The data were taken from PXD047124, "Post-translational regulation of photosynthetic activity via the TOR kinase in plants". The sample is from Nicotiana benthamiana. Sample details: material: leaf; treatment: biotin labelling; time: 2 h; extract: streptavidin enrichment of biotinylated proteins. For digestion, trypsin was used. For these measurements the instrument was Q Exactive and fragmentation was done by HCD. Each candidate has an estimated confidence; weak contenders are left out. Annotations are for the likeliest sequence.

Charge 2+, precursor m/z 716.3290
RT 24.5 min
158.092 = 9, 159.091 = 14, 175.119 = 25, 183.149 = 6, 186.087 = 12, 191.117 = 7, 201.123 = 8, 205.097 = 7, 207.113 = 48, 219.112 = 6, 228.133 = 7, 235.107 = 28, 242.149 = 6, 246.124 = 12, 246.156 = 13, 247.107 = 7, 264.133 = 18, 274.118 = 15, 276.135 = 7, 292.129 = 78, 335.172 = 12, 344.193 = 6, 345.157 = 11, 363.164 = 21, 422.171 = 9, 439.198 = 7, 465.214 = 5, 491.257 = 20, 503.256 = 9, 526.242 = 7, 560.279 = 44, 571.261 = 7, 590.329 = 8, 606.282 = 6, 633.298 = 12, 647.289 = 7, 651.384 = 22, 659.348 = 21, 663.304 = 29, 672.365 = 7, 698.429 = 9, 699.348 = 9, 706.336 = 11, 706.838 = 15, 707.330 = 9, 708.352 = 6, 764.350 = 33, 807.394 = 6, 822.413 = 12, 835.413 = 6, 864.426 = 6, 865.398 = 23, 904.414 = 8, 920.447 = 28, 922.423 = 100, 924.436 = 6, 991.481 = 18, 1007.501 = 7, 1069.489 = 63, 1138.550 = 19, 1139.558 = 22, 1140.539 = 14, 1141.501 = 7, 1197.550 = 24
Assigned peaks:
- 175.119: y1
- 491.257: y4
- 606.282: y5
- 663.304: y6
- 764.350: y7
- 865.398: y8
- 922.423: y9
- 1069.489: y10
- 1140.539: y11
- 1197.550: y12
- 235.107: b2
- 292.129: b3
- 363.164: b4
- 158.092: y1-NH3
- 904.414: y9-H2O
- 526.242: y10-H2O++
- 274.118: b3-H2O
- 345.157: b4-H2O
- 207.113: a2
- 264.133: a3
- 335.172: a4
- 707.330: precursor-H2O++
- 191.117: int AF-CO
- 205.097: int FG
- 219.112: int AF
- 276.135: int FGA
Ranking:
1. SFGAFGTTGDTNTR | 99%
Modified residues: none
Elemental formula: C60H90N18O23
Theoretical neutral mass: 1430.6426 Da
Intensity explained: 59%
Bonds covered: 10 of 13
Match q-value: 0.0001
Precursor neutral mass: 1430.643 Da
Stretches of unproven order: S1-F2, T11-T13